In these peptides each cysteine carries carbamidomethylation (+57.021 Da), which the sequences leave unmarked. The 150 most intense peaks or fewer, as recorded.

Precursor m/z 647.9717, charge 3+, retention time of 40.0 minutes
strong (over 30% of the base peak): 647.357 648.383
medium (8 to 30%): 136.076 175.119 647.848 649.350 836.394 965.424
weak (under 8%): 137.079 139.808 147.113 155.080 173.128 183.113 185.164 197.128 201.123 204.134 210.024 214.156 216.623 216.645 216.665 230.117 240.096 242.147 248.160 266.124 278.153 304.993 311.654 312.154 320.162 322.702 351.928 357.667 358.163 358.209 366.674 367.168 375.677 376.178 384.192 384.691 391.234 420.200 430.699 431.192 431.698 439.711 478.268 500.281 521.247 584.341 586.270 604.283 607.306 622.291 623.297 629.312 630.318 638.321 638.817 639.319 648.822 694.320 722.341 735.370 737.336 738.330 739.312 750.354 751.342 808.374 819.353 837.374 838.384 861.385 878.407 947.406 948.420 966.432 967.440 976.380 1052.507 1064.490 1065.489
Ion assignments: {"147.113": "y1", "278.153": "y2", "391.234": "y3", "478.268": "y4", "607.306": "y5", "722.341": "y6", "836.394": "y7", "965.424": "y8", "1064.490": "y9", "521.247": "b5", "622.291": "b6", "311.654": "b6 2+", "750.354": "b7", "375.677": "b7 2+", "878.407": "b8", "439.711": "b8 2+", "819.353": "y7-NH3", "947.406": "y8-H2O", "738.330": "y13-NH3 2+", "604.283": "b6-H2O", "366.674": "b7-H2O 2+", "367.168": "b7-NH3 2+", "861.385": "b8-NH3", "430.699": "b8-H2O 2+", "431.192": "b8-NH3 2+", "173.128": "SL-CO internal", "183.113": "SL-H2O internal", "201.123": "SL internal", "266.124": "HQ internal", "312.154": "b6 2+ isotope", "376.178": "b7 2+ isotope", "431.698": "b8-NH3 2+ isotope", "623.297": "b6 isotope", "966.432": "y8 isotope", "967.440": "y8 2nd isotope", "1065.489": "y9 isotope"}
Ranked matches:
  SPHQATQQVENDESLMK - firm, 99%
PTMs: none; Molecular formula: C79H128N24O31S; Monoisotopic mass: 1940.8898 Da; Backbone bonds with an ion: 12 of 16; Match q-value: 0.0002; Order not shown by the fragments: S1-A5

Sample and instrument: Digestion enzyme: trypsin. The measurements used Q Exactive HF-X as the mass spectrometer and HCD for fragmentation.